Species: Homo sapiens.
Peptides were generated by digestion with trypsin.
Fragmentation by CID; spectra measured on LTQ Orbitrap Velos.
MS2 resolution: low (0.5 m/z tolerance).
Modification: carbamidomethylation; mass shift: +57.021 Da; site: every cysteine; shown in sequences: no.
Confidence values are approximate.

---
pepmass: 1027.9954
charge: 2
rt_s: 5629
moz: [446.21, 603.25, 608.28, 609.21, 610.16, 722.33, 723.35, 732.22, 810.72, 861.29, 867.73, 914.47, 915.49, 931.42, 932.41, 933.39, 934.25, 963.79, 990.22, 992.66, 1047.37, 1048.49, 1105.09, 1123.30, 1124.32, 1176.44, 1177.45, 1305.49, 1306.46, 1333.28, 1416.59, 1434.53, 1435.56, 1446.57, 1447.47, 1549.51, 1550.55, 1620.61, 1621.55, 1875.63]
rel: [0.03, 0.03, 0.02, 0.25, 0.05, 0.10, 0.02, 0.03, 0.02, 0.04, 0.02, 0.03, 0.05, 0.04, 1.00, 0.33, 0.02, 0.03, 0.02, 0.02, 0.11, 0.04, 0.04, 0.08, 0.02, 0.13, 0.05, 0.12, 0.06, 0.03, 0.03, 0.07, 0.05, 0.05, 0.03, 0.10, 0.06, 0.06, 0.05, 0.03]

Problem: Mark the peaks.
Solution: y3 (446.21), y4 (609.21), y5 (722.33), y7 (932.41), y8 (1047.37), y9 (1176.44), y10 (1305.49), y11 (1434.53), y12 (1549.51), y13 (1620.61), y13^2+ (810.72), b10 (1123.30), b13 (1446.57), y7-H2O (914.47), y7-NH3 (915.49), y11-H2O (1416.59), b6-H2O (603.25), b7-H2O (732.22), b8-H2O (861.29), b9-H2O (990.22), y4 isotope (610.16), y5 isotope (723.35), y7 isotope (933.39), y8 isotope (1048.49), b10 isotope (1124.32), y9 isotope (1177.45), y10 isotope (1306.46), y11 isotope (1435.56), b13 isotope (1447.47), y12 isotope (1550.55), y13 isotope (1621.55)

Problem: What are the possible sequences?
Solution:
#1 GYTLADEEEDPLIYQHR(+6) | 0.99

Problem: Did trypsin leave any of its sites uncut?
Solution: No missed cleavages.

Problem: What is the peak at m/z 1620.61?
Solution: Ion: y13. m/z: 1620.61. Corresponds to the last 13 residues (ADEEEDPLIYQHR), charge 1+.

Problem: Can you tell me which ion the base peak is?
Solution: The m/z 932.41 peak is y7, meaning the last 7 residues (PLIYQHR), charge 1+.